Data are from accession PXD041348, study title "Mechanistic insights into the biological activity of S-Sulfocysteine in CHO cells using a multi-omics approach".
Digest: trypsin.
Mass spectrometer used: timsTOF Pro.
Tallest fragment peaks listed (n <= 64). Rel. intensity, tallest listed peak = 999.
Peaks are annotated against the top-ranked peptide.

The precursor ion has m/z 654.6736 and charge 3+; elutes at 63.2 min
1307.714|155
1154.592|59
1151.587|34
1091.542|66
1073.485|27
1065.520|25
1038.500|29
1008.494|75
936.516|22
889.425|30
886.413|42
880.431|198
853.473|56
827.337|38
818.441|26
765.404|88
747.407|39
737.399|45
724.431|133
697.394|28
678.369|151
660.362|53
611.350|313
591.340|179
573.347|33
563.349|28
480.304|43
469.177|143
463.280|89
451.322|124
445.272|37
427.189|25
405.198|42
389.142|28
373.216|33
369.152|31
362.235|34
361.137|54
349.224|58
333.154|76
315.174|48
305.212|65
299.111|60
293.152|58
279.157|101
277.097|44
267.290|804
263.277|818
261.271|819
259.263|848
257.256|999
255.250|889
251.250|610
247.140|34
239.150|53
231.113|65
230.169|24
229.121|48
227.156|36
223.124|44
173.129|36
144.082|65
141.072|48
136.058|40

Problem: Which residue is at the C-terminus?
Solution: Lysine (K).

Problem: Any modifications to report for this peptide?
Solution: Yes, it carries a TMTpro tag on the N-terminus, carbamidomethylation on C11 and a TMTpro tag on K12.

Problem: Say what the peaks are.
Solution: 305.212 (whole tag); 362.235 (b1); 445.272 (b2-H2O); 451.322 (y1); 463.280 (b2); 563.349 (a3); 591.340 (b3); 611.350 (y2); 660.362 (b4-H2O); 678.369 (b4); 724.431 (y3); 765.404 (b5); 853.473 (y4); 880.431 (b6); 936.516 (y5-H2O); 1008.494 (b7)

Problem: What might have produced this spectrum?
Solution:
- (tmtpro)-GTQSSDQTEIC(cam)K(tmtpro): almost certain, 99%

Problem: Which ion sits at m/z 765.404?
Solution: m/z: 765.404 | Ion: b5 | Description: the first 5 residues (GTQSS), charge 1+

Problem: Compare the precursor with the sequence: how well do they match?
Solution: The deviation from the calculated m/z of 654.6746 is -1.6 ppm.

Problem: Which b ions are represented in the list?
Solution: b1, b2, b3, b4, b5, b6 and b7.